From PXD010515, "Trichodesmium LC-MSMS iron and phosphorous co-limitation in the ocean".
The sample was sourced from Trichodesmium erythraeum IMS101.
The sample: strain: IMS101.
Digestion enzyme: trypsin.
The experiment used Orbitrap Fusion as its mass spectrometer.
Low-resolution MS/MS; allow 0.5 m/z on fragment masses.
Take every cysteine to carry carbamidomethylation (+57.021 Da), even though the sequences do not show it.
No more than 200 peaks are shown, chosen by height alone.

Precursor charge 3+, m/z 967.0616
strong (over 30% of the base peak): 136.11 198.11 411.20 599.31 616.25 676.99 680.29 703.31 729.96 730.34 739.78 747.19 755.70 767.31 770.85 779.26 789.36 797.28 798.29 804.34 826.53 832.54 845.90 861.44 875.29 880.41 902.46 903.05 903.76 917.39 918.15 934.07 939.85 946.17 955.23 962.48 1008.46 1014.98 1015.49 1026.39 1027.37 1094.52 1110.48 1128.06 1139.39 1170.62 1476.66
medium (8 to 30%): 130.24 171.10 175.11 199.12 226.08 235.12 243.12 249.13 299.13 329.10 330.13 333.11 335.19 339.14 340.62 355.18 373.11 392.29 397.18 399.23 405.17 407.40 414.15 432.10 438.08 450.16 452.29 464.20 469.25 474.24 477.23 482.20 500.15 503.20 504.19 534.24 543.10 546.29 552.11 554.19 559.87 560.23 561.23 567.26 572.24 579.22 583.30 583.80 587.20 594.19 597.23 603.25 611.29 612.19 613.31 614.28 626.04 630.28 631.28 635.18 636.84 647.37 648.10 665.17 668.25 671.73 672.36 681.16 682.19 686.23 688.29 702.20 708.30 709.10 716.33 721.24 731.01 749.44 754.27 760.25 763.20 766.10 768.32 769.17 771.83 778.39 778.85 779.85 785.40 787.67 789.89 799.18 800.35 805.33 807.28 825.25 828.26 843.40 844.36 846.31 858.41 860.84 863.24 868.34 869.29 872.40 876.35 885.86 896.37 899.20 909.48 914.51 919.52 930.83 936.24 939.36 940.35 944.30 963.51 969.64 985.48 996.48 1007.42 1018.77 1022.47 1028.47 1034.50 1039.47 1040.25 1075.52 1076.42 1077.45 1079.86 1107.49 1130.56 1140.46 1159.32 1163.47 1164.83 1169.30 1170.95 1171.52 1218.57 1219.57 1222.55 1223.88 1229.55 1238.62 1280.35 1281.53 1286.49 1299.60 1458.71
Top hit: HSADAWEM[Oxidation]YGDNYGFLSATSPTM[Oxidation]CR
How sure: very strong, 99%
Could also be: none close
Mods: oxidation on M8 and oxidation on M23
Theoretical neutral mass: 2898.1684 Da
Error: -1.9 ppm
Intensity explained: 15%
Organism: Trichodesmium erythraeum
Residues the ladder does not order: H1-D4, A5-W6, Y9-Y13, T22-M23
Peak identities: 175.11 (y1) | 335.19 (y2) | 583.30 (y4) | 680.29 (y5) | 767.31 (y6) | 868.34 (y7) | 939.36 (y8) | 1026.39 (y9) | 1139.39 (y10) | 1286.49 (y11) | 672.36 (y12++) | 411.20 (b4) | 668.25 (b6) | 797.28 (b7) | 944.30 (b8) | 778.85 (b13++) | 807.28 (b14++) | 1110.48 (b20++) | 464.20 (b5-H2O or y3-H2O) | 482.20 (y3 or b5) | 1107.49 (b9 or y19-H2O++) | 136.11 (imm(Y)) | 681.16 (y5 M+1) | 768.32 (y6 M+1) | 798.29 (b7 M+1) | 1140.46 (y10 M+1)